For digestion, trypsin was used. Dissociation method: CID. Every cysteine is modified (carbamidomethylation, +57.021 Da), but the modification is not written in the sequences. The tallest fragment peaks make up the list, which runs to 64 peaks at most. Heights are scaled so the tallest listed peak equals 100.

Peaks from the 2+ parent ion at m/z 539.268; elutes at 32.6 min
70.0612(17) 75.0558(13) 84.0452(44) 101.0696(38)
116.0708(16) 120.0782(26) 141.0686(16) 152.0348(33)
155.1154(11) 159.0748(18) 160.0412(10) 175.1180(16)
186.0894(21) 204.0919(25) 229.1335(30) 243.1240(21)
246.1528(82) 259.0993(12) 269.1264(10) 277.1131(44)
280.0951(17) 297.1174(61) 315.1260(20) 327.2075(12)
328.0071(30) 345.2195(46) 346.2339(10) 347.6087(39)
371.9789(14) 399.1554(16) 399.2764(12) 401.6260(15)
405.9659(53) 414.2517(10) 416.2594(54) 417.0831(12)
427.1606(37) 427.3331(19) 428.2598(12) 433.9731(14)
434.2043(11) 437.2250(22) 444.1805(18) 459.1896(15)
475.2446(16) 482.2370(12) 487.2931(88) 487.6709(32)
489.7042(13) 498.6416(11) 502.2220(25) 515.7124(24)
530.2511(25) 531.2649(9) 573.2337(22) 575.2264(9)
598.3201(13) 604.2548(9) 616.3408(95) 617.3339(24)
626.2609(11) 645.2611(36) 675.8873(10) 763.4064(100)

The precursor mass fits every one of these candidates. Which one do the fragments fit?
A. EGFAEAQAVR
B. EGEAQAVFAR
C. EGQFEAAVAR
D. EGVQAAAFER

Choice C, EGQFEAAVAR. Matched b and y ions: 2 for A, 2 for B, 8 for C and 1 for D.

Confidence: 0.99
Labelled peaks: 84.05 [Imm-E-H2O], 101.07 [Imm-Q], 120.08 [Imm-F], 159.07 [a2+], 175.12 [y1+], 229.13 [y2-NH3+], 246.15 [y2+], 297.12 [b3-H2O+], 315.13 [b3+], 345.22 [y3+], 416.26 [y4+], 437.23 [y8-H2O++], 444.18 [b4-H2O+], 487.29 [y5+], 530.25 [precursor-H2O++], 573.23 [b5-H2O+], 598.32 [y6-H2O+], 616.34 [y6+], 645.26 [b6-NH3+], 763.41 [y7+]